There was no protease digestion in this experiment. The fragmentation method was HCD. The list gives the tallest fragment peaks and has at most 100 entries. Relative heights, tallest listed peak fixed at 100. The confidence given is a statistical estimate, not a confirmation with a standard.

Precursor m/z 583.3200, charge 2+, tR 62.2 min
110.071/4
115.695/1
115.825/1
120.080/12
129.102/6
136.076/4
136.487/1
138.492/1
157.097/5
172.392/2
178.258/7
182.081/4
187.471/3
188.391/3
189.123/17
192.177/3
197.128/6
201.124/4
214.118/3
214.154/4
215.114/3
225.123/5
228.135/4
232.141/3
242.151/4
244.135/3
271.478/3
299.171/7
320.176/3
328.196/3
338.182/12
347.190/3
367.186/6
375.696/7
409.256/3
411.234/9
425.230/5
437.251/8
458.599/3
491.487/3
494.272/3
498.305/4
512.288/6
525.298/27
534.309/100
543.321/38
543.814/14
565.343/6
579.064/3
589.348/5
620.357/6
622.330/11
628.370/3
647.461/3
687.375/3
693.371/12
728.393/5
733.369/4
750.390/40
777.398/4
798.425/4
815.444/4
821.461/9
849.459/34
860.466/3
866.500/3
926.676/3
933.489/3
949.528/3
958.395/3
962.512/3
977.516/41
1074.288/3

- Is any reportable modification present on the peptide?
  No reportable modification.

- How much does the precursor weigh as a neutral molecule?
  Multiplying (m/z − 1.00728) by 2 gives a neutral mass of 1164.625 Da.

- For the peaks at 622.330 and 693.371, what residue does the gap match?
  A difference of 71.041 is observed; it matches alanine (A), residue mass 71.037.

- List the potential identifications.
  SIHVGQAGVQIG [0.99]

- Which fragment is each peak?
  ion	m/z
b10	977.516
b8	750.390
b9	849.459
y2	189.123
b7	693.371
b3	338.182
b6	622.330
a9	821.461
b4	437.251
b8 2+	375.696
y3-H2O	299.171
b8-NH3 2+	367.186
b9 2+	425.230
internal AGV	228.135
imm. H	110.071
b2	201.124
b8-NH3	733.369
a10	949.528
b5	494.272
a4	409.256
b7 2+	347.190

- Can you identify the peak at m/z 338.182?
  You are looking at b3 at m/z 338.182, which corresponds to the first 3 residues (SIH), charge 1+.

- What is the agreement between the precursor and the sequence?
  The theoretical m/z is 583.3198, which gives an error of +0.3 ppm.

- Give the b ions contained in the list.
  b2, b3, b4, b5, b6, b7, b8, b9 and b10.